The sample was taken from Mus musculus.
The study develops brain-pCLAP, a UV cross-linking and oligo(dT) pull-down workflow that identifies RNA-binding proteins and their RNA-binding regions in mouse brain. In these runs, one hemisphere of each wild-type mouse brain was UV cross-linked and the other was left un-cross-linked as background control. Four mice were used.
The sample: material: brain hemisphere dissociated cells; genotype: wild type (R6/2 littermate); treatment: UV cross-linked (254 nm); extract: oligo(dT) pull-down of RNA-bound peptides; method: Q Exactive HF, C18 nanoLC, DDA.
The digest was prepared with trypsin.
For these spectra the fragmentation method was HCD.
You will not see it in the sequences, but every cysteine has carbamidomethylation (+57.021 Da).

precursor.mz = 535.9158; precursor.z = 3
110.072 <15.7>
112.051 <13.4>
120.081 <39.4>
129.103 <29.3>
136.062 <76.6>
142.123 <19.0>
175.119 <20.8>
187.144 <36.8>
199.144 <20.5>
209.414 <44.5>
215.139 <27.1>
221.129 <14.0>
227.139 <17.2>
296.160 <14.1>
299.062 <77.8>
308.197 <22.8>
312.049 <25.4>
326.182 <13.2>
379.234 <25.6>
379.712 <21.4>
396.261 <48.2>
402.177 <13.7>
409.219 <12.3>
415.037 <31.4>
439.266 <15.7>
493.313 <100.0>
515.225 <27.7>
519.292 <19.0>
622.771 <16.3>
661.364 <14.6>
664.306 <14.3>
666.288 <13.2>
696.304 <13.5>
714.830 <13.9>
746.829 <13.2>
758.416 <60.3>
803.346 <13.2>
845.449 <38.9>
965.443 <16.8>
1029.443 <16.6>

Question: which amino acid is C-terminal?
R, arginine.

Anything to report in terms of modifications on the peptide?
Yes - oxidation on M13.

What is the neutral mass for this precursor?
A neutral mass of 1604.726 Da follows from (m/z − 1.00728) × 3.

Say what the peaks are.
120.081 Imm-F; 187.144 a(2); 515.225 y(9)²⁺; 215.139 b(2); 175.119 y(1); 965.443 y(9)-CH4SO; 1029.443 y(9); 622.771 y(11)²⁺; 110.072 Imm-H; 664.306 y(12)-CH4SO²⁺; 714.830 y(13)-CH4SO²⁺; 402.177 y(7)²⁺; 696.304 y(12)²⁺; 666.288 y(6); 746.829 y(13)²⁺; 803.346 y(7)

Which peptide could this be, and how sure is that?
1. ITFTNPEHASDAM(+15.99)R 0.99

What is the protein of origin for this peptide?
RNA-binding protein 3 (Rbm3, O89086), residues 52 to 65.

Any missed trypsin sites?
The peptide contains none.

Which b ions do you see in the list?
b2.